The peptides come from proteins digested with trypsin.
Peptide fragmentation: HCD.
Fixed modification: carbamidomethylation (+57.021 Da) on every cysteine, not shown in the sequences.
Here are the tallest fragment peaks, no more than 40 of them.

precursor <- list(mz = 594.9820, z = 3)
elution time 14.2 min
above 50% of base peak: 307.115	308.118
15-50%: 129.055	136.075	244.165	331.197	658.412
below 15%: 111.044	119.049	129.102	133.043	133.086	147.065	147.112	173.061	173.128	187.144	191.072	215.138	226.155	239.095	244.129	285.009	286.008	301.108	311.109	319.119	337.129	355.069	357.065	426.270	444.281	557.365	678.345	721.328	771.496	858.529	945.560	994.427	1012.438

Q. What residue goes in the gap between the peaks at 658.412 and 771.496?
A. The spacing of 113.084 matches leucine or isoleucine (L/I), whose residue mass is 113.084.

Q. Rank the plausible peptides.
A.
#1 YN[Deamidated]KGLTCSSITILSPK: confident, 99%

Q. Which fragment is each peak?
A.
129.102	y1-18
133.043	C(cam) immonium
136.075	Y immonium
147.112	y1
226.155	y2-18
244.165	y2
331.197	y3
426.270	y4-18
444.281	y4
557.365	y5
658.412	y6
678.345	b6
771.496	y7
858.529	y8
945.560	y9
994.427	b9-18
1012.438	b9

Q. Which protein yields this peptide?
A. Kallikrein-10 (KLK10, O43240), residues 184 to 199.

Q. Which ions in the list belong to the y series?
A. y1, y2, y3, y4, y5, y6, y7, y8 and y9.

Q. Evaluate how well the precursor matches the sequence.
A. Theoretical m/z 594.9817; mass error +0.5 ppm.